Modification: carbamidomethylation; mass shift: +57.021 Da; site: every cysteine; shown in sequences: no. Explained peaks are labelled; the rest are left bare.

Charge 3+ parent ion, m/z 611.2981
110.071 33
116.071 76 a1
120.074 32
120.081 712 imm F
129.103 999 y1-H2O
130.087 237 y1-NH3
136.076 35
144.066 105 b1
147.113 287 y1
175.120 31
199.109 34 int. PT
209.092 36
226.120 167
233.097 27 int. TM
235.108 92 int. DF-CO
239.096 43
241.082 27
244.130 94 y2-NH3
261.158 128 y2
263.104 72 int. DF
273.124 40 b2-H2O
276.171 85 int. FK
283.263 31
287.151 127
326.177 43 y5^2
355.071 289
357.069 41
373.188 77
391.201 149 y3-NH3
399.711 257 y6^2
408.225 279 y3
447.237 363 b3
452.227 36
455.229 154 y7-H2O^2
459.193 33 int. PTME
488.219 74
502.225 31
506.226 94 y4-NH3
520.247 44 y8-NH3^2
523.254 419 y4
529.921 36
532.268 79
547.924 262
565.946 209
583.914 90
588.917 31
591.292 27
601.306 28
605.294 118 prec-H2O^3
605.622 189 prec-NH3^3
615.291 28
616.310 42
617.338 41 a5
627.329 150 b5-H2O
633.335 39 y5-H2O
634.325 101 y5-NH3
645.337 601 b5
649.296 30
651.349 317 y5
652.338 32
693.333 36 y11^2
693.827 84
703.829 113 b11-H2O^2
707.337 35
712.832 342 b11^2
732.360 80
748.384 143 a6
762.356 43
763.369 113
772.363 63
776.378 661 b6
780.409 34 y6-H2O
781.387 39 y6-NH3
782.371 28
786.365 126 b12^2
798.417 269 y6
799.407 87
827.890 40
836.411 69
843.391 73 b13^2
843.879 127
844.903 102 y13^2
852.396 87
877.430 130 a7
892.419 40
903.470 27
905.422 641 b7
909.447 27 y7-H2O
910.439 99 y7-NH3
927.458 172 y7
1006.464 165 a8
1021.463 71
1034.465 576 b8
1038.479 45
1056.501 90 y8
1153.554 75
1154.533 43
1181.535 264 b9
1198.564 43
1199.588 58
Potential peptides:
1. (+42.01)-TFRPTMEEFKDFNK, probability 0.99
Formula: C83H122N20O25S | Theoretical neutral mass: 1830.8611 Da | Error: +6.2 ppm | Backbone bonds with an ion: 11 of 13 | Protein's organism: Homo sapiens | Measured neutral mass: 1830.872 Da | Residues whose order the peaks leave open: F2-R3, P4-T5

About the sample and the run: The sample was prepared from Homo sapiens. Fragmentation by HCD.